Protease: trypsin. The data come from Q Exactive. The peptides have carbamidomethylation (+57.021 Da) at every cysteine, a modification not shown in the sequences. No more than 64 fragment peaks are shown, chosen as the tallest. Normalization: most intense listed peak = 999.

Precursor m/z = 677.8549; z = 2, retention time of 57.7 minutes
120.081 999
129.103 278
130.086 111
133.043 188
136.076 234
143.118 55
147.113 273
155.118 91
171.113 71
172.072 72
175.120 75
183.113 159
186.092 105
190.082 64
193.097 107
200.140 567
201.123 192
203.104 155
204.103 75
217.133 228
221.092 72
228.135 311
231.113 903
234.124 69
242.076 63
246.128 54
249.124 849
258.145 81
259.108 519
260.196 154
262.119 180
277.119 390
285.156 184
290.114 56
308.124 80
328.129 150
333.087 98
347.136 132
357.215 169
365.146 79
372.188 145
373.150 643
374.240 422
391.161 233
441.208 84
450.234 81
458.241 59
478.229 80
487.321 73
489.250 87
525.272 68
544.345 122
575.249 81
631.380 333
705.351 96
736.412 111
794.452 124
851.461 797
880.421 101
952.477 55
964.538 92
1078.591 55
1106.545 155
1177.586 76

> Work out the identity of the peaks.
147.113 y1, 260.196 y2, 374.240 y3, 487.321 y4, 544.345 y5, 631.380 y6, 851.461 y8, 964.538 y9, 1078.591 y10, 277.119 b2, 391.161 b3, 129.103 y1-H2O, 130.086 y1-NH3, 357.215 y3-NH3, 259.108 b2-H2O, 373.150 b3-H2O, 249.124 a2, 143.118 int. IG-CO, 171.113 int. IG, 193.097 int. GY-CO, 200.140 int. NI-CO, 221.092 int. GY, 228.135 int. NI, 234.124 int. FN-CO, 258.145 int. SGI, 262.119 int. FN, 285.156 int. NIG, 290.114 int. GYS-H2O, 308.124 int. GYS, 365.146 int. GYSG, 372.188 int. SGIN, 120.081 immonium F, 136.076 immonium Y

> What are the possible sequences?
1) EFNIGYSGINIK (99%)

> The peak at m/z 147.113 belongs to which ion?
Ion: y1. m/z: 147.113. Corresponds to the last residue (K), charge 1+.

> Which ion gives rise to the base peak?
Ion: immonium F. m/z: 120.081. Corresponds to the immonium ion of phenylalanine.

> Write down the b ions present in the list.
b2 and b3.